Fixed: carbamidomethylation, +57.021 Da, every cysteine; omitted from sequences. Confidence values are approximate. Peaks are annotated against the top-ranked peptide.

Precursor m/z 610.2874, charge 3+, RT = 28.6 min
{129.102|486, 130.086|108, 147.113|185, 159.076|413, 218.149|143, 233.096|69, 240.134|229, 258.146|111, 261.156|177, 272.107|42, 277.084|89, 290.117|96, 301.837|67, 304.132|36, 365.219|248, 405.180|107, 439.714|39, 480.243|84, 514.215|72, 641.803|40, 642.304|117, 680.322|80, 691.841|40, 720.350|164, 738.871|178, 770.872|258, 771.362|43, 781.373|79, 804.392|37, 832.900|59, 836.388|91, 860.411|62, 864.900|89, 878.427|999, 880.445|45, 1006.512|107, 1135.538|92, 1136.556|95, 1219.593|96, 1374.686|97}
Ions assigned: [(129.10, "y1-H2O"), (130.09, "y1-NH3"), (147.11, "y1"), (159.08, "b2"), (218.15, "y2"), (233.10, "int. MT"), (240.13, "int. EK-H2O"), (258.15, "int. EK"), (272.11, "b3-H2O"), (277.08, "int. M(+15.99)E"), (290.12, "b3"), (304.13, "int. GVM(+15.99)"), (365.22, "y3"), (405.18, "int. M(+15.99)EK"), (439.71, "y8^2"), (480.24, "y4"), (514.22, "int. PTAED"), (641.80, "y11^2"), (680.32, "y6"), (781.37, "y7"), (860.41, "y8-H2O"), (878.43, "y8"), (1006.51, "y9"), (1374.69, "y13-CH4SO")]
Leading candidate: TGMTGVM(+15.99)EKPTAEDFAK (0.99)
Molecular formula: C77H125N19O28S2 | Explained intensity: 71% | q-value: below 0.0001 | Observed mass: 1827.840 Da | Residues the ladder does not order: T1-G2, T4-V6, M7-E8, A12-E13

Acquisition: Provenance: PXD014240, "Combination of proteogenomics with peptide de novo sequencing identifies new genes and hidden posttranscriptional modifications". Origin (species): Sordaria macrospora. Experimental condition: strain: R19027 (wild type); genotype: wild type; genome: PRJNA391581; material: mycelium; time: 7 days; medium: BMM liquid medium; method: trypsin digestion, pH 8. The protease used was trypsin.